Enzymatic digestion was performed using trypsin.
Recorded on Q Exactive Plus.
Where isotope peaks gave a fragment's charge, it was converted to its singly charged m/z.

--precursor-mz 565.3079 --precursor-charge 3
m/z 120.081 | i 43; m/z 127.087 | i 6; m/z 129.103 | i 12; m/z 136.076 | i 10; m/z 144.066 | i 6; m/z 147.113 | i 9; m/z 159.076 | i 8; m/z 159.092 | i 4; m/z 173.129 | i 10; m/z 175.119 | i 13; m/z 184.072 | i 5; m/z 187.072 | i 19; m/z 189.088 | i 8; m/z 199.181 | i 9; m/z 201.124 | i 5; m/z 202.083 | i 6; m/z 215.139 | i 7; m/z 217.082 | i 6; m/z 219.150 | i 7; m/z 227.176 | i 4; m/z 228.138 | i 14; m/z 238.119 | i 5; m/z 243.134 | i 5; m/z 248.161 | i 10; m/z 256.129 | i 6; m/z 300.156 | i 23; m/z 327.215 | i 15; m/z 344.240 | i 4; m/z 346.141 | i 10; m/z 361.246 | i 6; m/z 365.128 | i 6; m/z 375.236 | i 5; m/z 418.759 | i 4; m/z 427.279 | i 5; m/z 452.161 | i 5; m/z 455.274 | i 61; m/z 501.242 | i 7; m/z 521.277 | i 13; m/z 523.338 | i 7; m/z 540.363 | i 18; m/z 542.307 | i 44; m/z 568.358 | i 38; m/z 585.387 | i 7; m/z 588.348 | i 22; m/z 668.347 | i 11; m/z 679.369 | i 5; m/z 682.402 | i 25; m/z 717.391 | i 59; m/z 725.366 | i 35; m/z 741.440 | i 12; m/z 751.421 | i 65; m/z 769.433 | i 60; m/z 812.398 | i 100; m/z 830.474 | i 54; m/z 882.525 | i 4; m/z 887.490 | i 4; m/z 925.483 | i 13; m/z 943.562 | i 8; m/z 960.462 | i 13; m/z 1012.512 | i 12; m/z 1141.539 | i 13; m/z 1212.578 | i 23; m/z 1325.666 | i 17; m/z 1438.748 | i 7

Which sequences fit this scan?
RAVQINSLSGFC[+57.0215]LTK - confident

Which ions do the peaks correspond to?
- 812.398: y7
- 751.421: b7-H2O
- 455.274: b4
- 769.433: b7
- 120.081: F immonium
- 568.358: b5
- 725.366: y6
- 682.402: b6
- 540.363: a5
- 327.215: b3
- 228.138: b4(2+)
- 521.277: y4
- 925.483: y8
- 1012.512: y9
- 129.103: y1-H2O
- 741.440: a7
- 668.347: y5
- 248.161: y2
- 173.129: SL-CO internal
- 147.113: y1
- 215.139: LT internal
- 361.246: y3
- 202.083: NS internal
- 365.128: GFC[+57.0215] internal
- 452.161: SGFC[+57.0215] internal
- 184.072: NS-H2O internal
- 427.279: a4
- 201.124: SL internal
- 882.525: b8